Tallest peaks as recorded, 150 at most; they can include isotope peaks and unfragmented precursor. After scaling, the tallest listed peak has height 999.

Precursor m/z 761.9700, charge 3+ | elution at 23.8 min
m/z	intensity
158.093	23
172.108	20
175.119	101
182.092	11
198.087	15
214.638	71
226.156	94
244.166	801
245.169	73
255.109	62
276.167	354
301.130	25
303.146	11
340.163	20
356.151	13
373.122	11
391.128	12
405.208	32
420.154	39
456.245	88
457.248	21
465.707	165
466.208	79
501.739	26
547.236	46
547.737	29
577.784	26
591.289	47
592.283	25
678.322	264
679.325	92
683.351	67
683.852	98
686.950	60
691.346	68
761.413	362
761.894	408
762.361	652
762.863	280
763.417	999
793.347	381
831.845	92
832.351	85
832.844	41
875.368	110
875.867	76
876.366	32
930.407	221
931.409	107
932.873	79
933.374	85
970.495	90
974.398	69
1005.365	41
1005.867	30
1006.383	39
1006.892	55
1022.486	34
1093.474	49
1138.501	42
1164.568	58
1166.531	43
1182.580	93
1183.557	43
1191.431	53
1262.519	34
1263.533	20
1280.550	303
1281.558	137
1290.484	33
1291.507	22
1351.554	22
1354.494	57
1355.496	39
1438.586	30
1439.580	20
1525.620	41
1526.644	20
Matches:
* GSQM[+15.9949]DSHSSGSNYHDSWETR | secure
Modifications: oxidation on M4
Monoisotopic mass: 2282.8883 Da
Error: -0.1 ppm
Protein: Zinc finger CCCH domain-containing protein 13 (Zc3h13, E9Q784)
Protein positions: 641-660
Species: Mus musculus
Measured neutral mass: 2282.888 Da
Residues whose order the peaks leave open: G1-Q3, G10-N12
Interpreted peaks: 158.093: y1-NH3+ | 175.119: y1+ | 255.109: b3-H2O+ | 276.167: y2+ | 301.130: int(YH) | 391.128: int(QM[+15.9949]D) | 405.208: y3+ | 420.154: b4+ | 465.707: y7++ | 466.208: y7++ M+1 | 547.236: y8++ | 547.737: y8++ M+1 | 591.289: y4+ | 678.322: y5+ | 679.325: y5+ M+1 | 793.347: y6+ | 831.845: y14++ | 832.351: y14++ M+1 | 875.368: y15++ | 875.867: y15++ M+1 | 876.366: y15++ M+2 | 930.407: y7+ | 931.409: y7+ M+1 | 932.873: y16++ | 933.374: y16++ M+1 | 974.398: y17-CH4SO++ | 1006.383: y17++ | 1006.892: y17++ M+1 | 1093.474: y8+ | 1191.431: b12+ | 1351.554: y11+ | 1354.494: b13+ | 1355.496: b13+ M+1 | 1438.586: y12+ | 1439.580: y12+ M+1 | 1525.620: y13+

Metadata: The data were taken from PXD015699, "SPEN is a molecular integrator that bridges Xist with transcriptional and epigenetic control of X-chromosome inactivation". The sample is from Mus musculus. The sample: material: nuclear extract; extract: GFP-trap immunoprecipitate. Proteolysis was carried out with trypsin. For these measurements the instrument was Q Exactive HF-X and fragmentation was done by HCD.